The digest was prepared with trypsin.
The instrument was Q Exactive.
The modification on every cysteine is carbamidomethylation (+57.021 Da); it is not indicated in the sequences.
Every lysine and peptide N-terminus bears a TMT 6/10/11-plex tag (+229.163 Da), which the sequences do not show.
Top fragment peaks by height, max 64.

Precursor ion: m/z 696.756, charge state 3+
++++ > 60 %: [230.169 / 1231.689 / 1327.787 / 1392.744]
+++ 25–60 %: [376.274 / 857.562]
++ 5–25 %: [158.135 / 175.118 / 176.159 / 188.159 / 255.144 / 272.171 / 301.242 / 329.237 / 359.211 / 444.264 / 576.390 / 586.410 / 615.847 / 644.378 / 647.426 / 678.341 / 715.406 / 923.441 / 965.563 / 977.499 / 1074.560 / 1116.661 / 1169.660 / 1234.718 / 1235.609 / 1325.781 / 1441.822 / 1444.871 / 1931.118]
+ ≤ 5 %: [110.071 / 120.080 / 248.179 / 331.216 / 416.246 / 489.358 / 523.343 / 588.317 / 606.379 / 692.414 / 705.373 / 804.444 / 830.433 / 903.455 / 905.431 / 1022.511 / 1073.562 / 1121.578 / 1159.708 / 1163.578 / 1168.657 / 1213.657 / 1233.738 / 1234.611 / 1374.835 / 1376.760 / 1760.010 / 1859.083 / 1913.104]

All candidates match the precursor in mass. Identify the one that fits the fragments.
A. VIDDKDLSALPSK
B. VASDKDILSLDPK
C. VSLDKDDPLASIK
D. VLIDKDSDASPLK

C, VSLDKDDPLASIK. Per candidate, the matched b and y ions number 3 for A, 3 for B, 12 for C and 5 for D.

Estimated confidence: very strong, 99%
Explained peaks:
* 230.169 = tag ion
* 301.242 = a1
* 329.237 = b1
* 376.274 = y1
* 489.358 = y2
* 576.390 = y3
* 588.317 = DKD internal
* 644.378 = b4
* 647.426 = y4
* 857.562 = y6
* 1116.661 = b6
* 1231.689 = b7
* 1441.822 = b9
* 1444.871 = y9
* 1760.010 = y12